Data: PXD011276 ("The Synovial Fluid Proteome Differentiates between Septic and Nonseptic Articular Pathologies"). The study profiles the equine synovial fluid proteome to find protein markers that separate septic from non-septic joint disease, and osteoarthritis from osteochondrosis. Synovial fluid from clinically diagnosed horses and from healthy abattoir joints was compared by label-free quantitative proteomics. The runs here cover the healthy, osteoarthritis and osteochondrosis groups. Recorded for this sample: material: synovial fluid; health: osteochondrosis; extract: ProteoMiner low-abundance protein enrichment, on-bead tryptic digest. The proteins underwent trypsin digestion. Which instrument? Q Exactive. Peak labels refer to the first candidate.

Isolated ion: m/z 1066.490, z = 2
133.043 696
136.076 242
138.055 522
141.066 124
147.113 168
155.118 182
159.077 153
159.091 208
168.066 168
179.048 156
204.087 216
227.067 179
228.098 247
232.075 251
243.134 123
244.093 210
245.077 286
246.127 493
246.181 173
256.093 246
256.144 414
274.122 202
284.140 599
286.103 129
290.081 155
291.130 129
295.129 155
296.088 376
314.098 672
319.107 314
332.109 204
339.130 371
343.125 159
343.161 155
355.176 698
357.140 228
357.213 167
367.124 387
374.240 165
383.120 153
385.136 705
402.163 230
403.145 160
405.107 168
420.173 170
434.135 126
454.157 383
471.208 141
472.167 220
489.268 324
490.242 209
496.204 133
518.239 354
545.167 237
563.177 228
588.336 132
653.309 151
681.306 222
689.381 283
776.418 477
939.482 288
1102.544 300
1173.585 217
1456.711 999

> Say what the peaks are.
mz,ion
147.113,y1
246.181,y2
374.240,y3
489.268,y4
588.336,y5
689.381,y6
776.418,y7
939.482,y8
1102.544,y9
1173.585,y10
1456.711,y12
245.077,b2
332.109,b3
403.145,b4
563.177,b5
357.213,y3-NH3
227.067,b2-H2O
314.098,b3-H2O
385.136,b4-H2O
545.167,b5-H2O
319.107,int SAC[+57.0215]
343.161,int VDQ
355.176,int PWA
434.135,int DSAC[+57.0215]
518.239,int PWAY
681.306,int PWAYY
133.043,Imm-C(cam)
136.076,Imm-Y
159.091,Imm-W

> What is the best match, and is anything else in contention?
EDSAC[+57.0215]IPWAYYSTVDQVK [very strong]

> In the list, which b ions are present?
b2, b3, b4 and b5.

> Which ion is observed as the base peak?
Peak at m/z 1456.711, assigned y12: the last 12 residues (PWAYYSTVDQVK), charge 1+.